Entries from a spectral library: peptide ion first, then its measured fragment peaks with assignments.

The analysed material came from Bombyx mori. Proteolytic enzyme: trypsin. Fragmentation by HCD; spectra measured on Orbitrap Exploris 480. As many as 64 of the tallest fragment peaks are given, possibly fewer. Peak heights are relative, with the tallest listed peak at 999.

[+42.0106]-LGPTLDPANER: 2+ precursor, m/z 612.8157
128.107 | 188 "a1"
129.066 | 37
129.102 | 139
130.065 | 24
130.086 | 58
136.076 | 130
139.123 | 145
141.102 | 29 "internal PA-CO"
147.113 | 110
157.134 | 27
159.092 | 37
159.113 | 37
167.118 | 127
169.097 | 28 "internal PA"
169.135 | 28
171.113 | 70 "internal PT-CO"
173.129 | 41
175.119 | 127 "y1"
180.077 | 87
181.098 | 28 "internal PT-H2O"
185.129 | 80 "a2"
195.113 | 283 "b2-H2O"
197.128 | 33 "internal TL-H2O"
199.108 | 64 "internal PT"
201.124 | 31
208.072 | 267
213.124 | 121 "b2"
215.139 | 52 "internal TL"
219.149 | 29
233.166 | 24
235.144 | 42
238.118 | 32 "internal GPT-H2O"
243.134 | 35
247.145 | 66
248.159 | 33
256.131 | 38 "internal GPT"
263.139 | 54
275.139 | 46
279.146 | 44
291.136 | 31
294.182 | 73
306.182 | 93
307.142 | 113
345.216 | 45
375.203 | 33
393.215 | 79 "b4-H2O"
427.220 | 58 "internal PTLD"
469.248 | 30
489.241 | 27 "y4"
506.758 | 44 "y9++"
535.253 | 48
568.314 | 76
569.279 | 45
576.276 | 55
586.295 | 999 "y5"
689.359 | 74
701.323 | 186 "y6"
804.388 | 92
814.406 | 122 "y7"
915.457 | 100 "y8"
917.472 | 142
994.494 | 45 "y9-H2O"
1012.508 | 188 "y9"
1069.532 | 53 "y10"
Probability: 85%

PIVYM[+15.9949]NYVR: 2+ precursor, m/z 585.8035
129.103 | 22
136.076 | 78 "imm(Y)"
147.113 | 15
158.093 | 19 "y1-NH3"
159.093 | 13
169.134 | 12
175.119 | 134 "y1"
183.149 | 999 "a2"
185.166 | 45 "internal IV-CO"
195.023 | 40
197.129 | 13
199.108 | 14
211.144 | 514 "b2"
213.161 | 18 "internal IV"
215.139 | 13
227.102 | 26
231.113 | 25
235.108 | 13
235.144 | 24 "internal VY-CO"
239.139 | 16
257.161 | 14 "y2-NH3"
258.171 | 14
263.139 | 15 "internal VY"
274.187 | 20 "y2"
308.091 | 23
310.214 | 60 "b3"
340.187 | 97
344.199 | 12
361.150 | 16
393.181 | 29
437.252 | 17 "y3"
453.272 | 20
460.218 | 13
477.243 | 36
534.270 | 14 "y4-NH3"
551.295 | 56 "y4"
569.267 | 12
592.300 | 12
606.285 | 66
607.301 | 31
619.359 | 14
634.332 | 76 "y5-CH4SO"
647.352 | 44
698.331 | 46 "y5"
719.369 | 84
754.361 | 14
770.370 | 19
780.366 | 13
794.425 | 18
797.396 | 297 "y6-CH4SO"
802.461 | 17
825.425 | 13
832.454 | 73
854.435 | 12
861.395 | 122 "y6"
879.440 | 15
896.465 | 506 "y7-CH4SO"
943.476 | 23
945.438 | 13
960.463 | 163 "y7"
961.482 | 180
1009.549 | 127 "y8-CH4SO"
1058.538 | 12
1073.548 | 45 "y8"
Probability: 99%

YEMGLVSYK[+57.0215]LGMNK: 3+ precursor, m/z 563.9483
155.118 | 120
157.097 | 96
157.134 | 396
158.093 | 154
159.092 | 322
167.082 | 120
169.097 | 168
171.113 | 202
175.119 | 607
185.092 | 135
185.129 | 126
185.165 | 228
186.124 | 182
189.069 | 281
197.129 | 100
199.145 | 285
201.087 | 118
201.125 | 118
202.085 | 153
205.097 | 157
207.113 | 110
209.127 | 147
226.119 | 120
227.139 | 566
228.275 | 146
235.120 | 145
249.161 | 194
255.109 | 105
261.157 | 234 "y2"
265.119 | 999 "a2"
272.134 | 291
277.155 | 98
288.171 | 112
289.162 | 97
293.113 | 400 "b2"
298.155 | 127
302.154 | 323 "internal MGL"
338.135 | 218
338.183 | 324
448.282 | 164
449.216 | 265 "y4"
452.228 | 108
499.269 | 111 "y8++"
548.284 | 219
548.793 | 116 "y9++"
549.302 | 129 "internal SYK[+57.0215]L"
555.285 | 116
561.361 | 122
562.300 | 251 "y5"
630.302 | 99
632.317 | 126
634.248 | 159
646.368 | 271
708.435 | 254
733.367 | 113
744.367 | 110
747.415 | 124 "y6"
793.439 | 424
848.396 | 148
855.507 | 231
910.493 | 164 "y7"
980.493 | 115 "y8-NH3"
997.513 | 542 "y8"
1096.583 | 253 "y9"
Probability: 90%

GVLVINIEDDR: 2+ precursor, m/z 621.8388
129.066 | 126
129.102 | 999 "a2"
130.065 | 232
130.086 | 151
136.076 | 266
141.103 | 94
143.118 | 645
147.113 | 194
157.097 | 165 "b2"
159.092 | 131
169.134 | 88
171.113 | 251
173.129 | 48
175.120 | 215 "y1"
183.113 | 57
185.093 | 52
185.165 | 181
191.118 | 131
197.129 | 64
200.140 | 226
211.108 | 74
212.139 | 68
213.161 | 95
219.113 | 117
225.160 | 73
227.103 | 67
228.135 | 256
230.150 | 165
234.146 | 102
240.098 | 82
249.160 | 85
261.157 | 58
270.146 | 50
270.181 | 408 "b3"
290.146 | 199 "y2"
300.172 | 56
315.204 | 90
318.182 | 75
329.184 | 64
369.254 | 70 "b4"
374.241 | 76
377.124 | 69
381.213 | 68
403.203 | 55
468.242 | 79
503.283 | 56
534.214 | 80 "y4"
572.807 | 75
647.300 | 84 "y5"
653.378 | 51
668.364 | 147
717.417 | 103
744.317 | 62 "y6-NH3"
761.344 | 367 "y6"
805.425 | 97
825.423 | 66
874.429 | 552 "y7"
913.538 | 202
918.502 | 48
924.491 | 66
973.498 | 234 "y8"
1086.584 | 74 "y9"
1126.587 | 56
1144.601 | 307
Probability: 99%